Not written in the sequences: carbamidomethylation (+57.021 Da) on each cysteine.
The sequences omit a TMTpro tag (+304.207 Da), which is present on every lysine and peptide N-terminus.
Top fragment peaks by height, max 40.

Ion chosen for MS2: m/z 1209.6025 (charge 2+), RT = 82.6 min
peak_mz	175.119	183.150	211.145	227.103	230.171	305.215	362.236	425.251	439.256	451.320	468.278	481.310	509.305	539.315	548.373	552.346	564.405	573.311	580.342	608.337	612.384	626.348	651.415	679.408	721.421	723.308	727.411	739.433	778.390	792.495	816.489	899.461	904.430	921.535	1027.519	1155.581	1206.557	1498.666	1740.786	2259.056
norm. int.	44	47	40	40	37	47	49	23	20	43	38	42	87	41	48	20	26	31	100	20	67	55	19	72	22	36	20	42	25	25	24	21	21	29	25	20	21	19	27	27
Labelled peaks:
* 175.119 = y1
* 305.215 = intact tag
* 362.236 = b1
* 481.310 = a2
* 509.305 = b2
* 552.346 = a3
* 573.311 = y5
* 580.342 = b3
* 651.415 = a4
* 679.408 = b4
* 792.495 = b5
* 904.430 = y8
* 921.535 = b6
Match: GFAVLEYETAEMAEAAQQR (firm)
PTMs: only the fixed ones; Elemental formula: C99[13C]7H165N25[15N]2O35S; Calculated monoisotopic mass: 2417.1858 Da; Mass error: +1.9 ppm; Intensity explained: 40%; Stretches of unproven order: Y7-E11, M12-E14, A15-Q18

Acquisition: The sample was prepared from Rattus norvegicus. Sample conditions: material: whole brain. Cleaved with trypsin. These are HCD spectra acquired on Orbitrap Fusion.